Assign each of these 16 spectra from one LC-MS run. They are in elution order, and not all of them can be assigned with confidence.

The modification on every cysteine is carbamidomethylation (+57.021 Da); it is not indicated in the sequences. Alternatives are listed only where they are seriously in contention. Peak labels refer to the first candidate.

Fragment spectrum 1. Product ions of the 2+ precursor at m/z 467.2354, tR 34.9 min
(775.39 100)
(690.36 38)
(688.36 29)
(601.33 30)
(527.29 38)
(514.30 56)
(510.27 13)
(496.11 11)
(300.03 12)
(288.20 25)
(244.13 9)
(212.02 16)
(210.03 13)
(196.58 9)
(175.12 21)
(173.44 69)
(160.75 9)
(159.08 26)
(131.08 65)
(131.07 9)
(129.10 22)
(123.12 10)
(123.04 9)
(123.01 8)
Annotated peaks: 175.12 (y1 +R), 288.20 (y2 +I), 514.30 (y4 +PE), 601.33 (y5 +S), 688.36 (y6 +S), 775.39 (y7 +S), 159.08 (b2 +SA), 131.08 (a2)
Call: SASSSPEIR, probability 99%

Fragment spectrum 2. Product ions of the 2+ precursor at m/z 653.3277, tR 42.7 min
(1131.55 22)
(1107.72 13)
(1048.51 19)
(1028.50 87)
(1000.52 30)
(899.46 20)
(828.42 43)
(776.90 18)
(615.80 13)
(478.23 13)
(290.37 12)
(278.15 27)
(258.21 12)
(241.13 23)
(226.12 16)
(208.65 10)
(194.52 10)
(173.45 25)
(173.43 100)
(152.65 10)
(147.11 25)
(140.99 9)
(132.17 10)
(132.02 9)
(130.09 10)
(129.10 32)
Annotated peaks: 147.11 (y1 +K), 278.15 (y2 +M), 478.23 (y4 +AE), 1048.51 (y10), 828.42 (b8), 899.46 (b9 +A), 1028.50 (b10 +E), 129.10 (y1-H2O), 130.09 (y1-NH3), 241.13 (b2-NH3)
Call: TRPLSASDAEMK, probability 90%

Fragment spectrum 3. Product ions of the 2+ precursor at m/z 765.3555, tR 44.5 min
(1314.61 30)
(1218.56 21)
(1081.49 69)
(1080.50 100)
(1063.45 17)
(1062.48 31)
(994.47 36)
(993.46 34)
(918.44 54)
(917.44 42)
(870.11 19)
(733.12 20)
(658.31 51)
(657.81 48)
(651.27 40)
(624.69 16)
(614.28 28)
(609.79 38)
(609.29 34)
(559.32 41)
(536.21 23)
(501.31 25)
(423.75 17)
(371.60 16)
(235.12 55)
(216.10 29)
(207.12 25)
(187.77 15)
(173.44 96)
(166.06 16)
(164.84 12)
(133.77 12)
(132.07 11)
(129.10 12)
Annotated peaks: 559.32 (y5), 993.46 (y9), 1080.50 (y10 +S), 609.29 (y11++ +H), 1314.61 (y12 +P), 657.81 (y12++), 216.10 (b2 +SQ), 1062.48 (y10-H2O), 609.79 (y11++ isotope), 658.31 (y12++ isotope)
Call: SQPHSSMSEPSLSR, probability 90%

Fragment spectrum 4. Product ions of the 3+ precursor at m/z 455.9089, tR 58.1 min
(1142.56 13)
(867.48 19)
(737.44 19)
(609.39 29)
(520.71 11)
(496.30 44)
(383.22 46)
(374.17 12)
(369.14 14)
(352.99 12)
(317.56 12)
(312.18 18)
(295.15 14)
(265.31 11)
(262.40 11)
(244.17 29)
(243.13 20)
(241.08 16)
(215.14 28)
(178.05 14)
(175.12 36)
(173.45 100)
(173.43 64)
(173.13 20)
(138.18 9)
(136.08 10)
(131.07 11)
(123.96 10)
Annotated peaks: 175.12 (y1 +R), 312.18 (y2 +H), 383.22 (y3 +A), 496.30 (y4 +L), 609.39 (y5 +L), 737.44 (y6 +Q), 243.13 (b2 +LE), 295.15 (y2-NH3), 215.14 (a2)
Call: LEEQEQLLAHR, probability 99%

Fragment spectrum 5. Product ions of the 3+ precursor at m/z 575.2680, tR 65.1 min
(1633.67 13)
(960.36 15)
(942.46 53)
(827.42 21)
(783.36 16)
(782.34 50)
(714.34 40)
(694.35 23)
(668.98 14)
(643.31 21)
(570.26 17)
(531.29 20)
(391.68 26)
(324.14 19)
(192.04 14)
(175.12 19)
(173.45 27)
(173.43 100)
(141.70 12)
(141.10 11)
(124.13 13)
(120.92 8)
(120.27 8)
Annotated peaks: 175.12 (y1 +R), 570.26 (y4 +EEH), 782.34 (y6 +PD), 391.68 (y6++), 643.31 (b5), 714.34 (b6 +A), 827.42 (b7 +L), 942.46 (b8 +D)
Call: DRLEEALDPDEEHR, probability 90%

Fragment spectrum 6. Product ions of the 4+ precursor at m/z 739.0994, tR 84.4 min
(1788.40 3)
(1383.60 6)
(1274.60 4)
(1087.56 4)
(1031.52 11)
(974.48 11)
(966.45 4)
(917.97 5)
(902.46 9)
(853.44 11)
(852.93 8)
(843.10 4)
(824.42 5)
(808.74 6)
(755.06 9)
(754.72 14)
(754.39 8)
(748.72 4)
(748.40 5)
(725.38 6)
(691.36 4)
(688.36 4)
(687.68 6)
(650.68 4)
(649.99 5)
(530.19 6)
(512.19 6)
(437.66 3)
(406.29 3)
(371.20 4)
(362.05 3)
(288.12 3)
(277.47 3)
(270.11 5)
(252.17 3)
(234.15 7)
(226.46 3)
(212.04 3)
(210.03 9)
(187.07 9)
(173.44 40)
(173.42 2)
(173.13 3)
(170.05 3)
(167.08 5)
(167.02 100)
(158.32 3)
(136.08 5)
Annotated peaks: 234.15 (y2 +SK), 371.20 (y3 +H), 691.36 (y12++), 824.42 (y14++ +HE), 852.93 (y15++ +G), 974.48 (y17++ +DQ), 649.99 (y17+++), 687.68 (y18+++ +L), 1087.56 (y19++ +L), 725.38 (y19+++), 754.39 (y20+++ +S), 808.74 (y21+++ +Y), 530.19 (b5), 512.19 (b5-H2O), 136.08 (immonium Y), 754.72 (y20+++ isotope)
Call: (pyro)-QMGETYSLLDQGHEAEQSRPQTIHSK, probability 90%

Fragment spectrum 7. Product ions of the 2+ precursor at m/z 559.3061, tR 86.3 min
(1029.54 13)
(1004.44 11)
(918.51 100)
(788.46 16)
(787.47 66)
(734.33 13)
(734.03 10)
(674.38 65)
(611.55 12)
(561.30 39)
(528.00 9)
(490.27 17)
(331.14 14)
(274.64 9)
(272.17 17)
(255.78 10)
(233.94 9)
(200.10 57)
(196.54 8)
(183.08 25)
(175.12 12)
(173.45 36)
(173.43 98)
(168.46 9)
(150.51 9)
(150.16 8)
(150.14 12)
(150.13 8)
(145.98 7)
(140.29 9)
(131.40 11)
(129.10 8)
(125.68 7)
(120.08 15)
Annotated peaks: 175.12 (y1 +R), 490.27 (y4 +EVS), 561.30 (y5 +A), 674.38 (y6 +L), 787.47 (y7 +L), 918.51 (y8 +M), 200.10 (b2 +AQ), 331.14 (b3 +M), 1029.54 (y9-NH3), 183.08 (b2-NH3)
Call: AQMLLAEVSR, probability 99%

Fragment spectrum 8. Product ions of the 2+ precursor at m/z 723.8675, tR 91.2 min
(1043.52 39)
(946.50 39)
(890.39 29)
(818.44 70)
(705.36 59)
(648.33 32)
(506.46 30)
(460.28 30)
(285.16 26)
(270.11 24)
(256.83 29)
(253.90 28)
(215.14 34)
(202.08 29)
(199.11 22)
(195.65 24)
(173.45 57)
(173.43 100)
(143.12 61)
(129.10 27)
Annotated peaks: 460.28 (y4), 705.36 (y6 +NM), 818.44 (y7 +L), 946.50 (y8 +Q), 285.16 (b3 +GLN), 129.10 (y1-H2O), 143.12 (a2)
Call: GLNSEQLNMLAEK, probability 90%

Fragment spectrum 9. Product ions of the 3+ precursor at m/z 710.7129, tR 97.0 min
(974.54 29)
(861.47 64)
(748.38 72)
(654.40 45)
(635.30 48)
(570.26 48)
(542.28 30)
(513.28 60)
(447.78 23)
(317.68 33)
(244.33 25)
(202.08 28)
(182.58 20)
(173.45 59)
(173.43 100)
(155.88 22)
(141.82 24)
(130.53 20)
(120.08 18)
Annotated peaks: 635.30 (y6), 748.38 (y7 +I), 861.47 (y8 +I), 974.54 (y9 +L), 654.40 (b6), 513.28 (b9++ +ENQ)
Call: KIQANVENQMLIIASDSQK, probability 90%

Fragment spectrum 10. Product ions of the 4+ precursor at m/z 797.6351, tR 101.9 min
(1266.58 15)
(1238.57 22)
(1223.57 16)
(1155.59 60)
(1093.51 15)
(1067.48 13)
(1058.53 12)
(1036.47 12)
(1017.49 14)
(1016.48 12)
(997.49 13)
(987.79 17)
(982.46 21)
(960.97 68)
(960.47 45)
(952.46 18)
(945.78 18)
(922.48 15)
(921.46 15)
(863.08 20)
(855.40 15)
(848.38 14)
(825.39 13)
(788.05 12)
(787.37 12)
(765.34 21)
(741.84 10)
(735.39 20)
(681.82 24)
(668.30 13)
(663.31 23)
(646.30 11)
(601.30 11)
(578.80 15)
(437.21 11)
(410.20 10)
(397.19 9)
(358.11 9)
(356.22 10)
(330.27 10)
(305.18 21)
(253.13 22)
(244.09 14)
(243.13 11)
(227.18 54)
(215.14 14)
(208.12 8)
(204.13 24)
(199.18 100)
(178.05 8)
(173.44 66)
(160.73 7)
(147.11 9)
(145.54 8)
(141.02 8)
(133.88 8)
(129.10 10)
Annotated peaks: 147.11 (y1 +K), 204.13 (y2 +G), 305.18 (y3 +T), 735.39 (y7), 921.46 (y8 +W), 1058.53 (y9 +H), 1155.59 (y10 +P), 855.40 (y15++), 960.47 (y17++ +PL), 825.39 (y22+++), 863.08 (y23+++ +L), 987.79 (y26+++ +ENM), 227.18 (b2 +LL), 356.22 (b3 +E), 601.30 (b5 +NM), 129.10 (y1-H2O), 199.18 (a2), 215.14 (internal LT), 243.13 (internal LE), 244.09 (internal EN), 960.97 (y17++ isotope)
Call: LLENMLDSSHQPLDSSHQPHWSTELTGK, probability 90%

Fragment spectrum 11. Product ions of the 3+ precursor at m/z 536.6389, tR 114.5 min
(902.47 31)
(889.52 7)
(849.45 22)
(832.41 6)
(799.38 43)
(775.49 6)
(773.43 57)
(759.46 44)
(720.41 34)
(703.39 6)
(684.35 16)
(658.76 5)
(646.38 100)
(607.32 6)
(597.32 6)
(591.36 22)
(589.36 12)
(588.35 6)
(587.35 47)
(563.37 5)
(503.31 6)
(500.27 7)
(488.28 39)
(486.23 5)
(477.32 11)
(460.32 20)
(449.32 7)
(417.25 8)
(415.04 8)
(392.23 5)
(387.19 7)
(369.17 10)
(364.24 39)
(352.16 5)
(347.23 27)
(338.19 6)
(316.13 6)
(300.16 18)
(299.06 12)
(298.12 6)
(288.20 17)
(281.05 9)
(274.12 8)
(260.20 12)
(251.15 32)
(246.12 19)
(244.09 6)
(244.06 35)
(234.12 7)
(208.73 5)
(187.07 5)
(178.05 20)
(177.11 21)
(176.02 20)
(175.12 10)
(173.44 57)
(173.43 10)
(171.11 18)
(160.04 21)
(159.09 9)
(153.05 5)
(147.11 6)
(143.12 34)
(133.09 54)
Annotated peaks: 147.11 (y1 +K), 260.20 (y2 +L), 347.23 (y3 +S), 460.32 (y4 +L), 589.36 (y5 +E), 646.38 (y6 +G), 759.46 (y7 +L), 251.15 (b2 +LH), 364.24 (b3 +L), 477.32 (b4 +L), 591.36 (b5 +N), 720.41 (b6 +E), 849.45 (b7 +E), 500.27 (y9-H2O++), 832.41 (b7-NH3), 449.32 (a4), 563.37 (a5), 387.19 (internal GELS)
Call: LHLLNEELGELSLK, probability 99%
Another precursor seems to contribute: GLEWVAEIR, 2+, precursor 536.79. Ions: 171.11 (b2), 175.12 (y1), 288.20 (y2), 300.16 (b3), 417.25 (y3), 486.23 (b4), 488.28 (y4), 587.35 (y5), 773.43 (y6), 902.47 (y7)

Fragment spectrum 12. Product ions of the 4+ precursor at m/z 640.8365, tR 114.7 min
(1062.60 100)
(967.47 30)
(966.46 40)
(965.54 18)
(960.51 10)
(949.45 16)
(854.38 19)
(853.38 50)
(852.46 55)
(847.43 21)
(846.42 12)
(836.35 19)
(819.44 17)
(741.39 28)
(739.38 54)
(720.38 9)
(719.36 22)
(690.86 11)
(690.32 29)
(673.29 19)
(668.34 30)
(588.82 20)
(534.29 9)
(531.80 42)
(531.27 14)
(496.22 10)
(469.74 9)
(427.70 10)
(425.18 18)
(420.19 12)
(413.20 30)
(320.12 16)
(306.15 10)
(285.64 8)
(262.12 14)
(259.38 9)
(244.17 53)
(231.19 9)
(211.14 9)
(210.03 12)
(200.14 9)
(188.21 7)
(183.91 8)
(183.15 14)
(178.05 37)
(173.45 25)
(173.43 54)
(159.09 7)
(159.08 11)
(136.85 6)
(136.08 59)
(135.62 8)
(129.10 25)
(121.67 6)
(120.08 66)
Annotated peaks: 244.17 (y2 +PK), 531.27 (y5 +ASE), 668.34 (y6 +H), 739.38 (y7 +A), 852.46 (y8 +L), 965.54 (y9 +I), 1062.60 (y10 +P), 531.80 (y10++), 588.82 (y11++ +N), 690.86 (y13++ +GF), 741.39 (y14++ +T), 200.14 (b2 +AK), 690.32 (b6), 853.38 (b7 +Y), 966.46 (b8 +L), 129.10 (y1-H2O), 673.29 (b6-NH3), 949.45 (b8-NH3), 846.42 (b15-NH3++), 159.08 (internal TG), 183.15 (internal PI-CO), 211.14 (internal PI), 262.12 (internal FN), 306.15 (internal TGF), 420.19 (internal TGFN), 425.18 (internal HASE), 120.08 (immonium F), 136.08 (immonium Y)
Call: AKFDNNYLITGFNPILAHASEPK, probability 99%

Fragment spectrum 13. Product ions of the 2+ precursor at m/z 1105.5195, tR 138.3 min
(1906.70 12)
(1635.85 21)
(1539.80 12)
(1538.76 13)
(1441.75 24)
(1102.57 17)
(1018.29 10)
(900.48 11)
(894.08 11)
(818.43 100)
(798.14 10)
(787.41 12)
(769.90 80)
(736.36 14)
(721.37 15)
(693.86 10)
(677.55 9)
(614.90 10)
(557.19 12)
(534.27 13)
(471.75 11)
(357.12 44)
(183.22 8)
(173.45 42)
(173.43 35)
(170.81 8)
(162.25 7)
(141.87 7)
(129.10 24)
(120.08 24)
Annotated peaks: 736.36 (y6), 1102.57 (y10), 1441.75 (y14), 721.37 (y14++), 1538.76 (y15 +P), 769.90 (y15++), 1635.85 (y16 +P), 818.43 (y16++), 357.12 (b3 +(pyro)-QMN), 129.10 (y1-H2O), 557.19 (b5-H2O), 534.27 (internal PPPGNA)
Call: (pyro)-QMNMSPPPGNAGPVIMSLEEK, probability 90%

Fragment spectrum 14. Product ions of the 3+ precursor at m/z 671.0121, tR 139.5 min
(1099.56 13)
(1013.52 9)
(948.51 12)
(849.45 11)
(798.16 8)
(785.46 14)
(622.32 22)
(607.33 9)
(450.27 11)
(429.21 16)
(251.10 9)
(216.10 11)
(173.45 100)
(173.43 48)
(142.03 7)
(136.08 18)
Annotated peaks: 622.32 (y5), 849.45 (y7 +NI), 1099.56 (y9 +SY), 216.10 (b2 +NT), 429.21 (b4 +NV), 785.46 (y7-CH4SO), 136.08 (immonium Y)
Call: NTNVLEQLSYNIM(ox)QLSK, probability 90%

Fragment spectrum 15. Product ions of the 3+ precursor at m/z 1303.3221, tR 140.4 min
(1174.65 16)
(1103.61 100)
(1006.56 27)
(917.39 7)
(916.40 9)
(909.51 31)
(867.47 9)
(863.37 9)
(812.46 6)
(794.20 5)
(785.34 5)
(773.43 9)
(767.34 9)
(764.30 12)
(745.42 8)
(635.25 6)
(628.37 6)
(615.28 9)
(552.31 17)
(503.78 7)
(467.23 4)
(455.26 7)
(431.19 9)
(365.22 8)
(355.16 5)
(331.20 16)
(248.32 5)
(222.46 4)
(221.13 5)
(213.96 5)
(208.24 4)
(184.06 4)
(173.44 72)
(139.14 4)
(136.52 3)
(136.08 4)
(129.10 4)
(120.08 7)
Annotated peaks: 331.20 (y3 +PSK), 628.37 (y6 +SPL), 812.46 (y8 +PS), 909.51 (y9 +P), 455.26 (y9++), 1006.56 (y10 +P), 503.78 (y10++), 1103.61 (y11 +P), 552.31 (y11++), 1174.65 (y12 +A), 431.19 (b4), 615.28 (b6 +PS), 129.10 (y1-H2O), 785.34 (b8-H2O), 916.40 (b9-H2O), 917.39 (b9-NH3), 365.22 (internal PPAV), 635.25 (internal PSSTMM), 120.08 (immonium F)
Call: (pyro)-QAFTPSSTMMEVFLQEKPPAVATSTAAPPPPSSPLPSK, probability 60%

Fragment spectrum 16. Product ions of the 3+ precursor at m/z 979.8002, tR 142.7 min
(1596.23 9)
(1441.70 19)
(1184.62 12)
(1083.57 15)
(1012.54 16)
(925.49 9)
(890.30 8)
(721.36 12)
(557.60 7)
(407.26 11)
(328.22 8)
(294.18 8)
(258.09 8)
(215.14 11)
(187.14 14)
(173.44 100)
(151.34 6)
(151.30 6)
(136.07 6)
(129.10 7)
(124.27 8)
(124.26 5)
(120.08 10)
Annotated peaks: 294.18 (y2 +FK), 407.26 (y3 +L), 925.49 (y7), 1012.54 (y8 +S), 1083.57 (y9 +A), 1184.62 (y10 +T), 1441.70 (y12 +PC), 721.36 (y12++), 215.14 (b2 +TL), 328.22 (b3 +L), 129.10 (y1-H2O), 187.14 (a2), 258.09 (internal PC), 120.08 (immonium F), 136.07 (immonium Y)
Call: TLLQNYCNLNFDPCTASEELFLFK, probability 90%

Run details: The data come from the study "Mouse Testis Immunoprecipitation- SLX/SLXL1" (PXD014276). Organism(s): Mus musculus. Experimental condition: material: testis lysate; treatment: SLX/SLXL1 antibody immunoprecipitation. The protease here was trypsin. Fragmentation technique: HCD.